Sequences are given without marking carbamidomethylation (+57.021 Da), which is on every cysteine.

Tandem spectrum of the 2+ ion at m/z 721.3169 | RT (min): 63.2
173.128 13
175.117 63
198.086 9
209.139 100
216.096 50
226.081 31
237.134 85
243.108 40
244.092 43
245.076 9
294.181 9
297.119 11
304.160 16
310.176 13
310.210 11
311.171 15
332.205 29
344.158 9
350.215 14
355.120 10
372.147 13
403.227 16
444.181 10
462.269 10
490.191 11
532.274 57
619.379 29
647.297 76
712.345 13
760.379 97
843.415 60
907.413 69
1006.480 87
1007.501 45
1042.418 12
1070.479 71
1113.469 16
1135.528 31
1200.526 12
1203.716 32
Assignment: GANEYM[+15.9949]LDEIDR 0.99
Modifications: oxidation on M6 | Precursor mass error: +0.1 ppm | Cleavages seen: 8 of 11 | Precursor neutral mass: 1440.619 Da | Order taken from the database: G1-N3, I10-D11
Labelled peaks: 175.12 is y(1), 403.23 is y(3), 532.27 is y(4), 647.30 is y(5), 760.38 is y(6), 907.41 is y(7), 1070.48 is y(8), 243.11 is b(3), 372.15 is b(4), 843.42 is y(7)-CH4SO, 1006.48 is y(8)-CH4SO, 226.08 is b(3)-NH3, 355.12 is b(4)-NH3, 216.10 is int(NE-CO), 244.09 is int(NE), 245.08 is int(DE)

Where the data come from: Proteolytic enzyme: trypsin. Mass spectrometer used: Q Exactive.